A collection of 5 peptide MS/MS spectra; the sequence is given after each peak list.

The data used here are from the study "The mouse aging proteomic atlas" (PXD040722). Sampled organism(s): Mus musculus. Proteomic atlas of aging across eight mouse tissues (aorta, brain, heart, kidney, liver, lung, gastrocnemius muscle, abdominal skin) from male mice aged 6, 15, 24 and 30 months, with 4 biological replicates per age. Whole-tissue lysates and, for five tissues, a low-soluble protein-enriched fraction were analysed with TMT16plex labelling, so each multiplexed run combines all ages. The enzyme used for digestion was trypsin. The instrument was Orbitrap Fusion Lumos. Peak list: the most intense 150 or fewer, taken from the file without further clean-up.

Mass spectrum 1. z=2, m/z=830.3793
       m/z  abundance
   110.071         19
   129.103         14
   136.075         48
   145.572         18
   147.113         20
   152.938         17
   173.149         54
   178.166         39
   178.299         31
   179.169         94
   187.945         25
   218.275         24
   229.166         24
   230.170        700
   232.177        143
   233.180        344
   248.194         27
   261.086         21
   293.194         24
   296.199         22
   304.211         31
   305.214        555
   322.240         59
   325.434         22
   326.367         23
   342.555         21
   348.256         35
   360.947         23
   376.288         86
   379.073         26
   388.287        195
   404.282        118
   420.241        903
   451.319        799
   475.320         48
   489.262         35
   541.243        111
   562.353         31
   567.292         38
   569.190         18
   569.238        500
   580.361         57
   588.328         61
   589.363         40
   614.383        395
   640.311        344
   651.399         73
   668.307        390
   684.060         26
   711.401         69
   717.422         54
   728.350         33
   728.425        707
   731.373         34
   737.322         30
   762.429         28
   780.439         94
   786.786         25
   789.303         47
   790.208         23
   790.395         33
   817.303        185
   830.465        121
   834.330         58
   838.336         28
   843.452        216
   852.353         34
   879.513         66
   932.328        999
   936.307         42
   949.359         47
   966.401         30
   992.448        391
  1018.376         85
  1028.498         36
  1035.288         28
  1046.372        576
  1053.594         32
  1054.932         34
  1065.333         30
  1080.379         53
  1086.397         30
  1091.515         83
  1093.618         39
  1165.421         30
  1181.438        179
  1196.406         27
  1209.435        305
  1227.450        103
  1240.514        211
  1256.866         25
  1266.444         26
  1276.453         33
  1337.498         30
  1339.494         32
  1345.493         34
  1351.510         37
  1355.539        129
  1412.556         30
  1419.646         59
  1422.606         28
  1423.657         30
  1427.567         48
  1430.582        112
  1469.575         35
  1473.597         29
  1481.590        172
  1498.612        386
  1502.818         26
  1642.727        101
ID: [+304.2071]-DC[+45.9877]VC[+45.9877]DNYK[+304.2071] (prob. 90%)
Peak identities: 451.32 -> y1 | 614.38 -> y2 | 728.43 -> y3 | 843.45 -> y4 | 992.45 -> y5 | 1091.52 -> y6 | 1240.51 -> y7 | 420.24 -> b1 | 569.24 -> b2 | 668.31 -> b3 | 817.30 -> b4 | 932.33 -> b5 | 1046.37 -> b6 | 1209.44 -> b7 | 711.40 -> y3-17 | 541.24 -> a2 | 640.31 -> a3 | 789.30 -> a4 | 1018.38 -> a6 | 1181.44 -> a7 | 379.07 -> int C[+45.9877]DN | 136.08 -> immonium Y | 305.21 -> tag ion

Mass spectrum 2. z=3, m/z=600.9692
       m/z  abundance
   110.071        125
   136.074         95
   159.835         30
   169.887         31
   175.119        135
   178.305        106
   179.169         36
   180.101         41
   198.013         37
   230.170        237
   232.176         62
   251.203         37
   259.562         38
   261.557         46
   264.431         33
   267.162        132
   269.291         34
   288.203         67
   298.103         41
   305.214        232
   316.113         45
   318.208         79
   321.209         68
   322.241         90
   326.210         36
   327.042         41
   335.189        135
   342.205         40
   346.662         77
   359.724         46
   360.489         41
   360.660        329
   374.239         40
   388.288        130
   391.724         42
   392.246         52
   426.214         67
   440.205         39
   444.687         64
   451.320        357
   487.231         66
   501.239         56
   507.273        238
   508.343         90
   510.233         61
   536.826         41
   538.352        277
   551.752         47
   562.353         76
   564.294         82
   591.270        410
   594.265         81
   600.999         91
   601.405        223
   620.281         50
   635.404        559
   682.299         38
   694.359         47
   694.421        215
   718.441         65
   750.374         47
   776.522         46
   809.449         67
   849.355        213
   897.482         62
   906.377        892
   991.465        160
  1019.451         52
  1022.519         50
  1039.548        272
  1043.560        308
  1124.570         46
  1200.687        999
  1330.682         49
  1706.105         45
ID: [+304.2071]-C[+45.9877]HEEGLM[+15.9949]PSK[+304.2071] (prob. 90%)
Peak identities: 451.32 -> y1 | 538.35 -> y2 | 635.40 -> y3 | 318.21 -> y3(2+) | 391.72 -> y4(2+) | 591.27 -> b2 | 360.66 -> b3(2+) | 849.36 -> b4 | 906.38 -> b5 | 510.23 -> b6(2+) | 718.44 -> y4-64 | 359.72 -> y4-64(2+) | 444.69 -> b5-18(2+) | 426.21 -> a1 | 298.10 -> int EEG-18 | 316.11 -> int EEG | 110.07 -> immonium H | 305.21 -> tag ion

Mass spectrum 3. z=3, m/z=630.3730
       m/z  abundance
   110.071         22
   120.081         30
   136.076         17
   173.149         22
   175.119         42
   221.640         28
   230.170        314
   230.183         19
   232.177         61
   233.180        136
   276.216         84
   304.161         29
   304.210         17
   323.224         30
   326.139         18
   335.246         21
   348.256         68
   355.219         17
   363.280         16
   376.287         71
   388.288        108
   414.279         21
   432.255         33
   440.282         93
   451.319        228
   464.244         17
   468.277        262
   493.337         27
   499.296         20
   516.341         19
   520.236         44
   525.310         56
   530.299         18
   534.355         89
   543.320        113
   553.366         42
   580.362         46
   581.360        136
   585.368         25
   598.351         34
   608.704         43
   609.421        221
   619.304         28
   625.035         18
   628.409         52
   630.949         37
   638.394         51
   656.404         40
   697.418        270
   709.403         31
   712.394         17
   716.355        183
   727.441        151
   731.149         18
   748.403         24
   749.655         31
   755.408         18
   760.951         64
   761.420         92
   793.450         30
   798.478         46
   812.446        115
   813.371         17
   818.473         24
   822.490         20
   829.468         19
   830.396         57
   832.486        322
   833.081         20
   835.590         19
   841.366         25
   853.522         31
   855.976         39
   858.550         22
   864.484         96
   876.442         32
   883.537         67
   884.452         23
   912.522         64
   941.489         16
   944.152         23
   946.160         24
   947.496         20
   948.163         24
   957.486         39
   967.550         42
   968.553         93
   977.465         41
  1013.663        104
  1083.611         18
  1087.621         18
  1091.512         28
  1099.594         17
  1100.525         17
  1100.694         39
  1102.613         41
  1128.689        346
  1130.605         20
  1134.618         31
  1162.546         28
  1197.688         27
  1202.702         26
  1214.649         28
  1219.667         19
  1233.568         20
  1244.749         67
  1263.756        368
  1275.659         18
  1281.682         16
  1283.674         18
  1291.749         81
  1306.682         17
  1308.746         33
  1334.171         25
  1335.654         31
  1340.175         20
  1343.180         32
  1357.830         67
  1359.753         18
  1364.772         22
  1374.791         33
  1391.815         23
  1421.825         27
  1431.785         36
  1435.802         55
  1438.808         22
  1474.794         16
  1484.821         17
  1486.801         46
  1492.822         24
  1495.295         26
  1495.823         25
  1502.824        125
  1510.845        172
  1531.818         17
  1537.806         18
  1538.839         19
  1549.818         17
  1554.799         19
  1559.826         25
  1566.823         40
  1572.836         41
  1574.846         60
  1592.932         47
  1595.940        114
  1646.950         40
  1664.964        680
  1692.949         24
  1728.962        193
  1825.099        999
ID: [+304.2071]-YIK[+304.2071]DYM[+15.9949]K[+304.2071] (prob. 99%)
Peak identities: 451.32 -> y1 | 598.35 -> y2 | 761.42 -> y3 | 876.44 -> y4 | 1308.75 -> y5 | 1421.83 -> y6 | 468.28 -> b1 | 581.36 -> b2 | 1013.66 -> b3 | 1128.69 -> b4 | 1291.75 -> b5 | 534.36 -> y2-64 | 697.42 -> y3-64 | 812.45 -> y4-64 | 1244.75 -> y5-64 | 1357.83 -> y6-64 | 1374.79 -> b6-64 | 440.28 -> a1 | 553.37 -> a2 | 1100.69 -> a4 | 1263.76 -> a5 | 136.08 -> immonium Y

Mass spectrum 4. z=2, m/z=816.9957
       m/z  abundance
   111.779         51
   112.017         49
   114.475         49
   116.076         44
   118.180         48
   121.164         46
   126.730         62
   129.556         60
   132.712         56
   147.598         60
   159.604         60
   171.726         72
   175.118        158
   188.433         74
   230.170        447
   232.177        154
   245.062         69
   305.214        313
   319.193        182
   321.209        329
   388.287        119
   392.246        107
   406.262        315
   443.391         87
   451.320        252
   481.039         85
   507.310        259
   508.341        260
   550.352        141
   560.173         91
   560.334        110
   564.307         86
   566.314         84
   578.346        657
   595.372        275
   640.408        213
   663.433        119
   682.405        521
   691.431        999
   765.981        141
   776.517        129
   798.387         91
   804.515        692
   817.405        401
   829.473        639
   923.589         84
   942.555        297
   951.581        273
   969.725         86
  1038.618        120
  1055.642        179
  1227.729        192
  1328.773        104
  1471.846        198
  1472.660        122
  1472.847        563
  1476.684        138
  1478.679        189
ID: [+304.2071]-TTALIFSSGK[+304.2071] (prob. 99%)
Peak identities: 451.32 -> y1 | 508.34 -> y2 | 595.37 -> y3 | 682.41 -> y4 | 829.47 -> y5 | 942.56 -> y6 | 1055.64 -> y7 | 1227.73 -> y9 | 406.26 -> b1 | 507.31 -> b2 | 578.35 -> b3 | 691.43 -> b4 | 804.52 -> b5 | 951.58 -> b6 | 1038.62 -> b7 | 560.33 -> b3-18 | 550.35 -> a3 | 663.43 -> a4 | 776.52 -> a5 | 923.59 -> a6 | 305.21 -> tag ion

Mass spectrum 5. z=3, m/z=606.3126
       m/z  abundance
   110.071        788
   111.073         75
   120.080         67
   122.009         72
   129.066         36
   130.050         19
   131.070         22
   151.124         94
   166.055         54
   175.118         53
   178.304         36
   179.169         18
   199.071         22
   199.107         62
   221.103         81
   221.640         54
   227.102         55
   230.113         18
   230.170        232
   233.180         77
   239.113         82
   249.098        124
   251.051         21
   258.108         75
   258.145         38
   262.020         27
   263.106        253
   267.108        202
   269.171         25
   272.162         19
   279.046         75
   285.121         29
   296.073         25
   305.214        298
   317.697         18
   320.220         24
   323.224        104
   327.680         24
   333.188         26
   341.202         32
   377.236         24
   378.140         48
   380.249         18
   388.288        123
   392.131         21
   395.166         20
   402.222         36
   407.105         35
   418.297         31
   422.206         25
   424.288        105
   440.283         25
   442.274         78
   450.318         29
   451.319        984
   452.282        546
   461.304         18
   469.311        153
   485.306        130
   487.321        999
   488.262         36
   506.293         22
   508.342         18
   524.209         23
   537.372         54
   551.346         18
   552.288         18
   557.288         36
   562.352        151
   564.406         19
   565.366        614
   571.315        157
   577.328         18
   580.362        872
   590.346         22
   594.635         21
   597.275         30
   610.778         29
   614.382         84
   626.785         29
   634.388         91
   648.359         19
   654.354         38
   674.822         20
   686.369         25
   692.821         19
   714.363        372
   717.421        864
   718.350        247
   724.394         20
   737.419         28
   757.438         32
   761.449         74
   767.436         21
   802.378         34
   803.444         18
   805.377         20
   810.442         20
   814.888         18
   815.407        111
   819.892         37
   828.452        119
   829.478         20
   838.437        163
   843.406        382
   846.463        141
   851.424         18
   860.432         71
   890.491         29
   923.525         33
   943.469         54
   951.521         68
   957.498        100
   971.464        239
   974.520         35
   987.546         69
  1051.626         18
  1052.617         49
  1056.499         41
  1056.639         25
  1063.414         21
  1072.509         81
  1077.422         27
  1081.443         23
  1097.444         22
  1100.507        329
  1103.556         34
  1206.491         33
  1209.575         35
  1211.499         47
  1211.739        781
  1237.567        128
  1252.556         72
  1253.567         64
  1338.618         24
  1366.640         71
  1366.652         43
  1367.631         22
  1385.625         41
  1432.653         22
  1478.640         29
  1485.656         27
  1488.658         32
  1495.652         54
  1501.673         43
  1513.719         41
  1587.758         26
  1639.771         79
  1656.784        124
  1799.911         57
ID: [+304.2071]-FIC[+45.9877]EQEHEK[+304.2071] (prob. 90%)
Peak identities: 451.32 -> y1 | 580.36 -> y2 | 717.42 -> y3 | 846.46 -> y4 | 974.52 -> y5 | 1103.56 -> y6 | 552.29 -> y6(2+) | 1252.56 -> y7 | 626.79 -> y7(2+) | 452.28 -> b1 | 565.37 -> b2 | 714.36 -> b3 | 843.41 -> b4 | 971.46 -> b5 | 1100.51 -> b6 | 1237.57 -> b7 | 562.35 -> y2-18 | 828.45 -> y4-18 | 957.50 -> y5-17 | 610.78 -> b7-17(2+) | 424.29 -> a1 | 537.37 -> a2 | 686.37 -> a3 | 815.41 -> a4 | 943.47 -> a5 | 1072.51 -> a6 | 1209.58 -> a7 | 230.11 -> int EQ-28 | 239.11 -> int EH-28 | 249.10 -> int EH-18 | 251.05 -> int C[+45.9877]E-28 | 258.11 -> int EQ | 267.11 -> int EH | 279.05 -> int C[+45.9877]E | 392.13 -> int IC[+45.9877]E | 395.17 -> int QEH | 407.11 -> int C[+45.9877]EQ | 524.21 -> int EQEH | 110.07 -> immonium H | 120.08 -> immonium F | 305.21 -> tag ion | 111.07 -> immonium H isotope | 1253.57 -> y7 isotope